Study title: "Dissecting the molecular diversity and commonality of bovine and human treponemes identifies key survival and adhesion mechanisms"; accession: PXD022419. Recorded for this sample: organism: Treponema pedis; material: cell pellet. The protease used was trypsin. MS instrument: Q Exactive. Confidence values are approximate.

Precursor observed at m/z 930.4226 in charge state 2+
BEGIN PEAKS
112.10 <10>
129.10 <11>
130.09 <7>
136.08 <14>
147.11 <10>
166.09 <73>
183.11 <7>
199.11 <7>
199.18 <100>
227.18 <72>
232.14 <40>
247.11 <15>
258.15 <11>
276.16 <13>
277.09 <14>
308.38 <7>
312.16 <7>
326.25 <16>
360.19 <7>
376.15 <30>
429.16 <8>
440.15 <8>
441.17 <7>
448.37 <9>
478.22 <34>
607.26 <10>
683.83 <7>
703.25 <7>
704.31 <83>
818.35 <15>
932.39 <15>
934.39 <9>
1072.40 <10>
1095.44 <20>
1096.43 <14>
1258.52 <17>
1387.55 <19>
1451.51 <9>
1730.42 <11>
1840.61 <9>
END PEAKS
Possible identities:
1. LIVM[+15.9949]EYYNNPESDEK	99%
Elemental formula: C81H122N18O30S; Calculated mass: 1858.8295 Da; Error: +0.6 ppm; Backbone bonds with an ion: 12 of 14; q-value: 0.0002; Source protein: Probable cytosol aminopeptidase (pepA, S5ZYP5); Protein positions: 222-236; Order not shown by the fragments: S12-D13
Peak annotations: 129.10 (y1-H2O), 130.09 (y1-NH3), 136.08 (imm Y), 147.11 (y1), 199.18 (a2), 227.18 (b2), 247.11 (int. VM[+15.9949]), 258.15 (y2-H2O), 276.16 (y2), 277.09 (int. M[+15.9949]E), 326.25 (b3), 360.19 (int. IVM[+15.9949]), 376.15 (int. VM[+15.9949]E), 429.16 (int. PESD), 440.15 (int. M[+15.9949]EY), 478.22 (y4), 607.26 (y5), 704.31 (y6), 818.35 (y7), 932.39 (y8), 1095.44 (y9), 1258.52 (y10), 1387.55 (y11)